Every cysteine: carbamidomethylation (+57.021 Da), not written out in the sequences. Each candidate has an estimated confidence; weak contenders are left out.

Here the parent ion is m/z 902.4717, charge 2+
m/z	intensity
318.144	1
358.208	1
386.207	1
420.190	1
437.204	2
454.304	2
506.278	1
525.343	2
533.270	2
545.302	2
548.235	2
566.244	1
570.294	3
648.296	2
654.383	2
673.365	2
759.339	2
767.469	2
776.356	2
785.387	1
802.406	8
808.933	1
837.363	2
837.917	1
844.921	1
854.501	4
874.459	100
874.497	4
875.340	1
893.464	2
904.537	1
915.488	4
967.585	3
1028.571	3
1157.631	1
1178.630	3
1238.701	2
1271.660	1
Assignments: 358.208 -> a4, 386.207 -> b4, 506.278 -> y8-NH3++, 533.270 -> b5, 545.302 -> y4, 648.296 -> b6, 673.365 -> y5, 759.339 -> b7-NH3, 776.356 -> b7, 785.387 -> y6-NH3, 802.406 -> y6, 893.464 -> p-H2O++, 915.488 -> y7, 1028.571 -> y8, 1271.660 -> y10
Likeliest peptide: ISNAFDQLIEQQIER
ID confidence: 0.99
Chemical formula: C78H126N22O27; Calculated mass: 1802.9163 Da; Error: +7.0 ppm; Bonds covered: 8 of 14; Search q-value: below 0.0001; Measured neutral mass: 1802.929 Da

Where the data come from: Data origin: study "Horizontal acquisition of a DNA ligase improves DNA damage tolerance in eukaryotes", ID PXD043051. Taxon: Adineta vaga. Sample details: material: whole animal soluble protein extract. For digestion, trypsin was used. The data come from timsTOF Pro.